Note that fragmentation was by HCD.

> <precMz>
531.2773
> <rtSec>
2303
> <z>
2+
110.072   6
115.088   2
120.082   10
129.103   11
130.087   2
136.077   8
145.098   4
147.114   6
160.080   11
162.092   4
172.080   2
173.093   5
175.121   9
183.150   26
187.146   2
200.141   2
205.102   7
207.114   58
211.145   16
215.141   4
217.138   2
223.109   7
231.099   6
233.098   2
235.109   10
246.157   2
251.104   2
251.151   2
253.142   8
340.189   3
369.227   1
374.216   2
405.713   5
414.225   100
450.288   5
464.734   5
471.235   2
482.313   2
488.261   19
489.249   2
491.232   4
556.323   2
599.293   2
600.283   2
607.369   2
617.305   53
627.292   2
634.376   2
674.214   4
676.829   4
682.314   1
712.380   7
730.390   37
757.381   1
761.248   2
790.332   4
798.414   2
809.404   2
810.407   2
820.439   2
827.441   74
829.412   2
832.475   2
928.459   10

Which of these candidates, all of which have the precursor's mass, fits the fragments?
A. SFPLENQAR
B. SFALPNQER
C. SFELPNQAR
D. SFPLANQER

Chosen: A (SFPLENQAR).

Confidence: 0.99
Assigned peaks:
175.121: y(1)+ +R
246.157: y(2)+ +A
374.216: y(3)+ +Q
488.261: y(4)+ +N
617.305: y(5)+ +E
730.390: y(6)+ +L
827.441: y(7)+ +P
414.225: y(7)++
235.109: b(2)+ +SF
471.235: y(4)-NH3+
599.293: y(5)-H2O+
600.283: y(5)-NH3+
712.380: y(6)-H2O+
405.713: y(7)-NH3++
207.114: a(2)+
183.150: int. PL-CO
211.145: int. PL
340.189: int. PLE
120.082: imm. F